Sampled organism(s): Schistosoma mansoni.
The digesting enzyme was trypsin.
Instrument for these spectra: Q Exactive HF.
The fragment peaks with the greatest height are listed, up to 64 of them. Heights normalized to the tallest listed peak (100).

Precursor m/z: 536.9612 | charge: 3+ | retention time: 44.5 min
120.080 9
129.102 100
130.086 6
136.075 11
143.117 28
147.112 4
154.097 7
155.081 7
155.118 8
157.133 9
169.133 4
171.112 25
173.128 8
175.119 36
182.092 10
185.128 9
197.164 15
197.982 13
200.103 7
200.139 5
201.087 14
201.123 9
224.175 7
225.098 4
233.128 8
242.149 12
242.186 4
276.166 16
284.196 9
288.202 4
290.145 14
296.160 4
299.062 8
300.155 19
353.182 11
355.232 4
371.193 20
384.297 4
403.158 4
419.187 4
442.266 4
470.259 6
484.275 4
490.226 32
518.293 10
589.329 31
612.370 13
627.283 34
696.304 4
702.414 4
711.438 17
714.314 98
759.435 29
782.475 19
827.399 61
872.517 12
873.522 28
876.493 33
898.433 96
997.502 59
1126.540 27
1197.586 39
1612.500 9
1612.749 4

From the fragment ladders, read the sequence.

Precursor (3+) at m/z 536.9612: neutral mass 1607.862 Da.

y fragments, read from the C-terminus, starting with one water and one proton (19.018):
y1 175.119: +156.101 = R
y2 290.145: +115.026 = D
y3 419.187: +129.042 = E
y4 490.226: +71.039 = A
y5 627.283: +137.057 = H
y6 714.314: +87.031 = S
y7 827.399: +113.085 = L/I
y8 898.433: +71.034 = A
y9 997.502: +99.069 = V
y10 1126.540: +129.038 = E
y11 1197.586: +71.046 = A
Spacing between the final y ion and MH+: 411.28 = an open gap

b series, read from the N-terminus, starting from a proton (1.007):
b2 242.186: +241.179 = a gap consistent with K + L/I
b? 612.370: +370.184 = an open gap
b? 711.438: +99.068 = V
b? 782.475: +71.037 = A

Given the precursor mass, the b ion at 242.186 and the y ion at 1197.586 break bonds that are 170.10 apart: a gap consistent with A + V, or G + L/I

From these steps alone: (241.179 Da)(170.10 Da)AEVALSHAEDR. I and L are not distinguished.

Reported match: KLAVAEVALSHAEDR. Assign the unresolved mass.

241.179 Da is KL, whose residues add up to 241.179.
170.10 Da is AV, whose residues add up to 170.106.
The peptide's calculated mass is 1607.863 Da.

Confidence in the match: 99%
Annotation:
int(AV-CO) 143.117
int(LA-CO) 157.133
int(AV) 171.112
int(LS-CO) 173.128
y1 175.119
int(LA) 185.128
int(AE) 201.087
int(LS) 201.123
b2-H2O 224.175
int(SH) 225.098
int(AVA) 242.149
b2 242.186
int(LAV) 284.196
y2 290.145
int(VAE) 300.155
int(LAVA) 355.232
int(AVAE) 371.193
y3 419.187
y4 490.226
b6 612.370
y5 627.283
y6-H2O 696.304
b7 711.438
y6 714.314
b8 782.475
y7 827.399
y8 898.433
y9 997.502
y10 1126.540
y11 1197.586